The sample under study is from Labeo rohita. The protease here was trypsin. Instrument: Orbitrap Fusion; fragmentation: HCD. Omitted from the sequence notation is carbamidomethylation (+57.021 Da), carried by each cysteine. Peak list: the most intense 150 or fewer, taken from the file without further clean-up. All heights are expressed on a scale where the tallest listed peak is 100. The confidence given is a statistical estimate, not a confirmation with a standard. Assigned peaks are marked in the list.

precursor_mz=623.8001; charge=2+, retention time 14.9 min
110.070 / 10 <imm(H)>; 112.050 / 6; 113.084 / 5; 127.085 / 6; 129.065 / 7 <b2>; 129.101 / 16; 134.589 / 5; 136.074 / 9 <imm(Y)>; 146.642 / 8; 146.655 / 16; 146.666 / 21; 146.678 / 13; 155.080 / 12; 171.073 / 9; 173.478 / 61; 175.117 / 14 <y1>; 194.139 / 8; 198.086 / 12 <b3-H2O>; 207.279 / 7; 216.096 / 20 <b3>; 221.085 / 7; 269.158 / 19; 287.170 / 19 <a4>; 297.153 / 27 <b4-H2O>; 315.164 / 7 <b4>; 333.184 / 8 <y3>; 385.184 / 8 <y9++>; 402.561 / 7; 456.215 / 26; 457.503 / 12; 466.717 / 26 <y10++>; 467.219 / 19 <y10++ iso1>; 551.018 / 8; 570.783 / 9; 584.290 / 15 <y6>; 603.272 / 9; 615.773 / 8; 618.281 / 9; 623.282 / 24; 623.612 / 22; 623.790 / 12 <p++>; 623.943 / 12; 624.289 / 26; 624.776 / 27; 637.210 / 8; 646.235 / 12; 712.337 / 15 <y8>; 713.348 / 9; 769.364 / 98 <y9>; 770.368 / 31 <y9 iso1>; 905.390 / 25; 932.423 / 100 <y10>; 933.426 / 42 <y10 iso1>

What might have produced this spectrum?
AGSVYGGAGGHGTR
How sure: 0.99

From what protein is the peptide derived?
Type I cytoskeletal 13-like protein (ROHU_035635, A0A498LA53), residues 32 to 45.

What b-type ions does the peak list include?
b2, b3 and b4.

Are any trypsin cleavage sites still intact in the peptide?
No missed cleavages.